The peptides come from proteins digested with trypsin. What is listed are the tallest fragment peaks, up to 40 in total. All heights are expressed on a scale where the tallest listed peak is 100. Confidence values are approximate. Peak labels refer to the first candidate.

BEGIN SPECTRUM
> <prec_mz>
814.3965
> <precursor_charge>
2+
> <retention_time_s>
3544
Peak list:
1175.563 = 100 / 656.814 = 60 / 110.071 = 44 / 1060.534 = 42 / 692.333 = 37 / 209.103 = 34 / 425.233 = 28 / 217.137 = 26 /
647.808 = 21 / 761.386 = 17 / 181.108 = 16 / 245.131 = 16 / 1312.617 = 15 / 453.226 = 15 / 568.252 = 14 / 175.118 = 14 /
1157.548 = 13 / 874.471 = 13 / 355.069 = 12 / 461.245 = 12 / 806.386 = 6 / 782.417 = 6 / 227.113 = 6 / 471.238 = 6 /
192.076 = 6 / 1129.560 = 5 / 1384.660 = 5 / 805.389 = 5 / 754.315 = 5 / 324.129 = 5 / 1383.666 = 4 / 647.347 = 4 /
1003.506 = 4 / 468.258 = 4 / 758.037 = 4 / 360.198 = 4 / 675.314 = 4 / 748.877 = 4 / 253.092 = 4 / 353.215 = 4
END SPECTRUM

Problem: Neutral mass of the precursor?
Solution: The m/z less the proton mass (1.00728), all multiplied by 2, is 1626.778 Da.

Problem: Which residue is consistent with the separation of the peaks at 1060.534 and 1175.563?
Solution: The match is asparagine (N) with deamidation: gap 115.029, residue mass 115.027.

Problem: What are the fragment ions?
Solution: [(175.118, "y1 +R"), (360.198, "y3 +AN"), (461.245, "y4 +T"), (647.347, "y6 +SV"), (761.386, "y7 +N"), (874.471, "y8 +I"), (1003.506, "y9 +E"), (1060.534, "y10 +G"), (1175.563, "y11 +N[Deamidated]"), (1312.617, "y12 +H"), (656.814, "y12++"), (1383.666, "y13 +A"), (692.333, "y13++"), (748.877, "y14++ +I"), (245.131, "b2 +MI"), (453.226, "b4 +AH"), (568.252, "b5 +N[Deamidated]"), (754.315, "b7 +GE"), (1157.548, "y11-H2O"), (647.808, "y12-H2O++"), (217.137, "a2"), (425.233, "a4"), (805.389, "prec-H2O++"), (181.108, "AH-CO internal"), (209.103, "AH internal"), (253.092, "HN[Deamidated] internal"), (324.129, "AHN[Deamidated] internal"), (110.071, "imm. H"), (1384.660, "y13 isotope")]

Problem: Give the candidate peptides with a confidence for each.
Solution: MIAHN[Deamidated]GEINSVTANR - 0.99

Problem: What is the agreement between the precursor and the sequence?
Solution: The error is 0.0 ppm, given a calculated m/z of 814.3965.

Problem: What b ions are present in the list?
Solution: b2, b4, b5 and b7.

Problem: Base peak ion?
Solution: What appears at m/z 1175.563 is y11, namely the last 11 residues (NGEINSVTANR), charge 1+.